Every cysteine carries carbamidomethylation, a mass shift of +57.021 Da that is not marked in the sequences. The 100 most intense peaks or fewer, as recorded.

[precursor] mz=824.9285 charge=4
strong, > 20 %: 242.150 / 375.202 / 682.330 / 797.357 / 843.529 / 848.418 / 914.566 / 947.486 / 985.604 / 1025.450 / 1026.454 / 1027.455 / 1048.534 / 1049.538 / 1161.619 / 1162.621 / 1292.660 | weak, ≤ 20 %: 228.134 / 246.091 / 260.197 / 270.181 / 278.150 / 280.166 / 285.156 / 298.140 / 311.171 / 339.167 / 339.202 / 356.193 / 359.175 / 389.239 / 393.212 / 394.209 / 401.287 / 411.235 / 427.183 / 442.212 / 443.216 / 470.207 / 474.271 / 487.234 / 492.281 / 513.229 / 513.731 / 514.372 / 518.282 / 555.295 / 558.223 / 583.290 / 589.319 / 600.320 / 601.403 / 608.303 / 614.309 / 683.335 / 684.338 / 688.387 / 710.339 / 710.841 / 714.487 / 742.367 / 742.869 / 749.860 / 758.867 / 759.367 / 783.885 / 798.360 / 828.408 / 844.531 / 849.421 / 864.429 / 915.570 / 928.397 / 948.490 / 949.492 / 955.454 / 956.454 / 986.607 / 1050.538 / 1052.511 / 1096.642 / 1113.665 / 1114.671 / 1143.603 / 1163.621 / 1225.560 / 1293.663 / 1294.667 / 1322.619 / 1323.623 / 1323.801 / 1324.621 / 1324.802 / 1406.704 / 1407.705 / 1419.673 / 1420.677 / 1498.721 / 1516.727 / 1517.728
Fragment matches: 401.287 -> y3 | 514.372 -> y4 | 601.403 -> y5 | 714.487 -> y6 | 843.529 -> y7 | 914.566 -> y8 | 985.604 -> y9 | 1113.665 -> y10 | 1323.801 -> y12 | 608.303 -> b5 | 614.309 -> b11++ | 742.367 -> b14++ | 828.408 -> b16++ | 1096.642 -> y10-NH3 | 783.885 -> b15-H2O++ | 742.869 -> b14++ isotope | 844.531 -> y7 isotope | 915.570 -> y8 isotope | 986.607 -> y9 isotope | 1114.671 -> y10 isotope | 1324.802 -> y12 isotope
Putative peptide: LLEHDPHSALNAGQTAACSPIQAAELSLLLR
Estimated confidence: 99%
PTMs: only the fixed ones
Formula: C142H234N42O46S
Theoretical neutral mass: 3295.6983 Da
Mass error: -4.1 ppm
Cleavages seen: 13 of 30
From protein: DEP domain-containing protein (zgc:152951, A0A8C4DD34)
Species: Dicentrarchus labrax
Measured neutral mass: 3295.685 Da
Order not fixed by the main ion series: L1-D5, P6-N11, A12-Q14, T15-A16, A17-S19, P20-I21, L29-R31

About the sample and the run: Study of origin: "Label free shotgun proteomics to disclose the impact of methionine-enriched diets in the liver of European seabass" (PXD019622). Organism of origin: Dicentrarchus labrax. The sample: material: liver; time: 85 days of feeding. Digestion was done with trypsin. Tandem mass spectra were obtained on Q Exactive.